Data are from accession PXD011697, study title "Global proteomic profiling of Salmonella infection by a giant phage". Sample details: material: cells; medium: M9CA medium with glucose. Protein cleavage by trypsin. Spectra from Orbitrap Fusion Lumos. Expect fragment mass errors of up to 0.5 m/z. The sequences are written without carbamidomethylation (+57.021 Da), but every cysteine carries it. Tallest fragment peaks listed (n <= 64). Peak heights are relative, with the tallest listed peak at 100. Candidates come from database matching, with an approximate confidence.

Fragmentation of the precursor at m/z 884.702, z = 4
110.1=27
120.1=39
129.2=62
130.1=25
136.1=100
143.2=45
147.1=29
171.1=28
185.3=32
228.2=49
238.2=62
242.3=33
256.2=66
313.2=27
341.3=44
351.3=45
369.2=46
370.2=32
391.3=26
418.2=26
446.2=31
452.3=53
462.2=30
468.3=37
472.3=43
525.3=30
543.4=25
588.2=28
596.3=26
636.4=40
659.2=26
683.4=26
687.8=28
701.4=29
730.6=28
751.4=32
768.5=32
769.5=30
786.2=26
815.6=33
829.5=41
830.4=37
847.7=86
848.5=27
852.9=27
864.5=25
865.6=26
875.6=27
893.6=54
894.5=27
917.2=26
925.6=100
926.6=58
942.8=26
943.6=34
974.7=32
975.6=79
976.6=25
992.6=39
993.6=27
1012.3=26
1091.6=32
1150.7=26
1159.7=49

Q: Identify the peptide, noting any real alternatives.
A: AVGW[+31.9898]AALQYVQPGTIVGVGTGSTAAHFIDALGTM[+15.9949]K
Conf.: probable

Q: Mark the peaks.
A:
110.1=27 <imm. H>
120.1=39 <imm. F>
129.2=62 <y1-18>
130.1=25 <?>
136.1=100 <imm. Y>
143.2=45 <a2>
147.1=29 <y1>
171.1=28 <b2>
185.3=32 <?>
228.2=49 <b3>
238.2=62 <?>
242.3=33 <?>
256.2=66 <?>
313.2=27 <?>
341.3=44 <?>
351.3=45 <?>
369.2=46 <?>
370.2=32 <?>
391.3=26 <?>
418.2=26 <a4>
446.2=31 <b4>
452.3=53 <y4>
462.2=30 <?>
468.3=37 <?>
472.3=43 <?>
525.3=30 <?>
543.4=25 <?>
588.2=28 <b6>
596.3=26 <?>
636.4=40 <y6>
659.2=26 <?>
683.4=26 <b7-18>
687.8=28 <?>
701.4=29 <b7>
730.6=28 <?>
751.4=32 <y7>
768.5=32 <y15^2>
769.5=30 <?>
786.2=26 <?>
815.6=33 <?>
829.5=41 <b8>
830.4=37 <?>
847.7=86 <y17^2>
848.5=27 <?>
852.9=27 <?>
864.5=25 <y8>
865.6=26 <?>
875.6=27 <?>
893.6=54 <?>
894.5=27 <?>
917.2=26 <?>
925.6=100 <y19^2>
926.6=58 <?>
942.8=26 <?>
943.6=34 <?>
974.7=32 <?>
975.6=79 <?>
976.6=25 <?>
992.6=39 <b9>
993.6=27 <?>
1012.3=26 <?>
1091.6=32 <b10>
1150.7=26 <?>
1159.7=49 <?>

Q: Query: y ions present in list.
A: y1, y4, y6, y7, y8, y15, y17 and y19.

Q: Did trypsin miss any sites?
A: Count: 0.

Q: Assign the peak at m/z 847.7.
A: m/z: 847.7 | Ion: y17^2 | Description: the last 17 residues (GTGSTAAHFIDALGTMK), charge 2+